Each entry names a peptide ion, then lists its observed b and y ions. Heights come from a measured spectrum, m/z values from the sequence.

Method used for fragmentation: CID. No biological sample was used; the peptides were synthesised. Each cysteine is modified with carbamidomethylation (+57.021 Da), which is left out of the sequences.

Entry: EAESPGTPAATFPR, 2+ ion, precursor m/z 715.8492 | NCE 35
759.415|100 [y7]
1014.537|88 [y10]
507.772|35 [y10^2]
672.284|25 [b7]
551.288|23 [y11^2]
1101.569|14 [y11]
417.162|12 [b4]
419.240|10 [y3]
591.325|9 [y5]
917.484|7 [y9]
272.172|7 [y2]
520.288|7 [y4]
1012.458|6 [b11]
662.362|6 [y6]
615.809|6 [y12^2]
651.328|6 [y13^2]
860.462|6 [y8]
1159.527|6 [b12]
911.411|4 [b10]
330.130|3 [b3]
840.373|3 [b9]
571.236|3 [b6]
514.214|2 [b5]
1230.611|2 [y12]
430.735|1 [y8^2]
380.211|1 [y7^2]
459.246|1 [y9^2]
1301.648|1 [y13]
1256.579|1 [b13]
201.087|1 [b2]

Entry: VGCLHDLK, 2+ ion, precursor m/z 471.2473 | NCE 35
682.298|100 [b6]
260.197|55 [y2]
421.713|33 [y7^2]
393.202|19 [y6^2]
512.283|17 [y4]
795.382|17 [b7]
625.367|12 [y5]
317.128|12 [b3]
375.224|11 [y3]
567.271|10 [b5]
842.419|8 [y7]
147.113|6 [y1]
785.397|6 [y6]
430.212|3 [b4]
157.097|2 [b2]
398.195|2 [b7^2]
313.187|1 [y5^2]

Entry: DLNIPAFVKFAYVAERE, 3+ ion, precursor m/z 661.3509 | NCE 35
763.904|100 [y13^2]
877.467|38 [y15^2]
456.245|11 [b4]
820.446|11 [y14^2]
343.161|9 [b3]
766.373|9 [y6]
504.241|9 [y4]
917.996|9 [b16^2]
739.906|8 [b13^2]
608.840|7 [b11^2]
690.372|6 [b12^2]
603.310|6 [y5]
775.424|4 [b14^2]
433.204|4 [y3]
229.118|3 [b2]
556.790|2 [y9^2]
573.321|2 [b10^2]
870.472|2 [b8]
383.690|1 [y6^2]
624.335|1 [b6]
606.325|1 [y10^2]
715.377|1 [y12^2]
1216.672|1 [b11]
839.946|1 [b15^2]
837.410|1 [y7]
304.162|1 [y2]
679.859|1 [y11^2]
302.158|1 [y5^2]
984.479|1 [y8]
771.404|1 [b7]
553.298|1 [b5]
1379.736|1 [b12]
998.567|1 [b9]
419.209|1 [y7^2]
1112.573|1 [y9]
1145.635|1 [b10]
217.106|1 [y3^2]
1478.804|1 [b13]
1753.927|1 [y15]
1526.800|1 [y13]

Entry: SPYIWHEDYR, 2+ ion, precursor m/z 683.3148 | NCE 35
1028.447|100 [b8]
338.182|83 [y2]
905.390|54 [y6]
719.311|29 [y5]
591.272|29 [y8^2]
1018.474|19 [y7]
348.155|16 [b3]
582.252|9 [y4]
647.319|8 [b5]
461.239|8 [b4]
453.199|6 [y6^2]
453.209|6 [y3]
639.799|6 [y9^2]
784.378|5 [b6]
1181.537|5 [y8]
913.420|4 [b7]
509.741|4 [y7^2]
1191.510|1 [b9]
596.259|1 [b9^2]
360.159|1 [y5^2]
514.727|1 [b8^2]
392.692|1 [b6^2]
1278.590|1 [y9]
457.214|1 [b7^2]

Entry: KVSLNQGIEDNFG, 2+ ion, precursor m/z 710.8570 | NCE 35
673.341|100 [b12^2]
840.494|36 [b8]
581.220|16 [y5]
599.807|15 [b11^2]
969.536|14 [b9]
670.388|12 [b6]
1198.606|11 [b11]
993.427|11 [y9]
1084.563|7 [b10]
751.326|7 [y7]
428.287|7 [b4]
542.330|6 [b5]
694.304|6 [y6]
1193.543|6 [y11]
879.384|4 [y8]
223.108|4 [y2]
452.178|3 [y4]
727.410|3 [b7]
1106.511|2 [y10]
337.151|2 [y3]
228.171|2 [b2]
315.203|1 [b3]
485.272|1 [b9^2]
1292.612|1 [y12]

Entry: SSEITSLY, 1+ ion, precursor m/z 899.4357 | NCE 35
718.362|100 [b7]
605.278|18 [b6]
518.246|9 [b5]
483.245|8 [y4]
596.329|4 [y5]
417.198|3 [b4]
304.114|2 [b3]
725.372|1 [y6]
295.165|1 [y2]
382.197|1 [y3]
812.404|1 [y7]

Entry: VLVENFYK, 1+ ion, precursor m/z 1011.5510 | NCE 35
571.287|100 [y4]
700.330|75 [y5]
799.398|75 [y6]
702.382|63 [b6]
457.245|46 [y3]
865.445|30 [b7]
555.314|13 [b5]
912.483|9 [y7]
310.176|9 [y2]
441.271|6 [b4]
312.228|3 [b3]

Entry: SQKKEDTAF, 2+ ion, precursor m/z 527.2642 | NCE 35
444.725|100 [b8^2]
838.430|51 [y7]
216.098|34 [b2]
716.357|32 [b6]
710.336|28 [y6]
409.206|19 [b7^2]
453.198|17 [y4]
888.442|17 [b8]
166.086|15 [y1]
817.405|13 [b7]
237.123|12 [y2]
601.330|10 [b5]
419.719|7 [y7^2]
358.682|7 [b6^2]
338.171|6 [y3]
483.748|6 [y8^2]
472.288|5 [b4]
344.193|3 [b3]
582.241|2 [y5]
301.169|1 [b5^2]

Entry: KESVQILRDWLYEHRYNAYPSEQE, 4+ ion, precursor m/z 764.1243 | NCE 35
926.793|100 [b22^3]
969.479|76 [b23^3]
589.246|47 [y5]
975.798|30 [y23^3]
883.778|25 [b21^3]
1233.122|20 [b19^2]
744.383|15 [b17^3]
572.304|13 [b5]
932.784|11 [y22^3]
854.768|11 [b20^3]
752.310|10 [y6]
752.675|10 [y17^3]
1151.590|10 [b18^2]
258.145|7 [b2]
554.295|4 [b13^3]
706.369|4 [b16^3]
830.938|4 [b13^2]
684.885|4 [b11^2]
697.310|4 [y11^2]
276.119|4 [y2]
685.388|4 [b6]
535.304|3 [b9^2]
600.273|3 [y14^3]
899.468|3 [b14^2]
899.905|3 [y14^2]
954.573|2 [b8]
1069.600|2 [b9]
652.015|2 [b15^3]
1116.071|2 [b17^2]
937.390|2 [y8]
628.343|2 [b10^2]
628.781|2 [y10^2]
843.363|2 [y13^2]
456.926|1 [b11^3]
1059.050|1 [b16^2]
1100.453|1 [y9]
345.177|1 [b3]
492.194|1 [y4]
444.245|1 [b4]
405.162|1 [y3]
662.299|1 [y15^3]
992.945|1 [y15^2]
1256.554|1 [y10]
1050.458|1 [y16^2]
798.472|1 [b7]
790.370|1 [y18^3]
1398.672|1 [y22^2]
1368.763|1 [b11]
511.280|1 [b12^3]
419.231|1 [b10^3]
766.417|1 [b12^2]
1241.593|1 [y19^2]
562.578|1 [y13^3]
1660.869|1 [b13]
1281.648|1 [b20^2]
357.205|1 [b9^3]
1128.509|1 [y17^2]
508.223|1 [y12^3]
1531.827|1 [b12]
1255.679|1 [b10]
1305.622|1 [y20^2]
343.198|1 [b6^2]
318.863|1 [b8^3]
1393.613|1 [y11]
1797.928|1 [b14]

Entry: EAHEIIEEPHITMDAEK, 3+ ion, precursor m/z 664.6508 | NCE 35
521.255|100 [y9^2]
706.840|36 [y12^2]
763.382|32 [y13^2]
827.903|24 [y14^2]
951.442|20 [b8]
694.308|20 [y6]
807.392|19 [y7]
585.777|13 [y10^2]
823.380|13 [b14^2]
593.260|12 [y5]
593.280|12 [b10^2]
347.182|11 [b6^2]
347.193|11 [y3]
649.822|11 [b11^2]
650.298|11 [y11^2]
580.273|10 [b5]
472.729|10 [y8^2]
822.399|8 [b7]
923.420|7 [b16^2]
1041.503|7 [y9]
467.188|6 [b4]
858.898|4 [b15^2]
693.357|4 [b6]
944.451|4 [y8]
338.146|4 [b3]
462.219|2 [y4]
476.225|2 [b8^2]
896.433|2 [y15^2]
931.951|1 [y16^2]
700.346|1 [b12^2]
1299.589|1 [y11]
1170.546|1 [y10]
276.155|1 [y2]
1048.495|1 [b9]
1298.638|1 [b11]
524.751|1 [b9^2]
201.087|1 [b2]
1399.685|1 [b12]
297.134|1 [y5^2]
1185.553|1 [b10]
234.098|1 [b4^2]

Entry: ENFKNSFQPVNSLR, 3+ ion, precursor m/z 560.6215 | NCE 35
685.399|100 [y6]
489.278|71 [y4]
343.203|50 [y6^2]
498.233|43 [b8^2]
718.886|15 [y12^2]
480.767|13 [y8^2]
720.331|11 [b6]
407.233|11 [y7^2]
813.458|9 [y7]
995.458|6 [b8]
434.203|5 [b7^2]
588.346|5 [y5]
596.293|4 [b10^2]
645.352|4 [y11^2]
288.203|4 [y2]
867.400|4 [b7]
546.759|2 [b9^2]
524.283|2 [y9^2]
753.373|2 [b13^2]
519.256|2 [b4]
581.304|2 [y10^2]
960.526|2 [y8]
244.093|1 [b2]
391.161|1 [b3]
375.235|1 [y3]
245.143|1 [y4^2]
175.119|1 [y1]
653.315|1 [b11^2]
294.677|1 [y5^2]
633.299|1 [b5]
696.831|1 [b12^2]
260.132|1 [b4^2]
317.153|1 [b5^2]
1161.601|1 [y10]
1092.511|1 [b9]
1047.558|1 [y9]